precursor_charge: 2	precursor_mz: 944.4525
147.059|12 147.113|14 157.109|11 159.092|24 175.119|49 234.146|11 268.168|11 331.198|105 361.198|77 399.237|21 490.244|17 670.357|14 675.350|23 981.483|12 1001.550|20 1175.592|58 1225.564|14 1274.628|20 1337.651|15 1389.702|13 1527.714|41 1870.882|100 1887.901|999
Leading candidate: RLEAAEELGNWEEWR
Chance of being right: 90%
Modifications: none
Theoretical neutral mass: 1886.8911 Da
Mass error: -0.4 ppm
Explained intensity: 74%
Bonds covered: 5 of 14
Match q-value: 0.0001
Order not fixed by the main ion series: R1-E3, A4-E6, E7-E12
Peaks accounted for: 175.119 (y1), 361.198 (y2), 490.244 (y3), 399.237 (b3), 670.357 (b6), 1527.714 (b13), 157.109 (y1-18), 1887.901 (parent), 159.092 (imm W)

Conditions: Derived from Bacillus subtilis subsp. subtilis str. 168. Sample conditions: strain: 168. The digestion used trypsin. These spectra were measured on Q Exactive.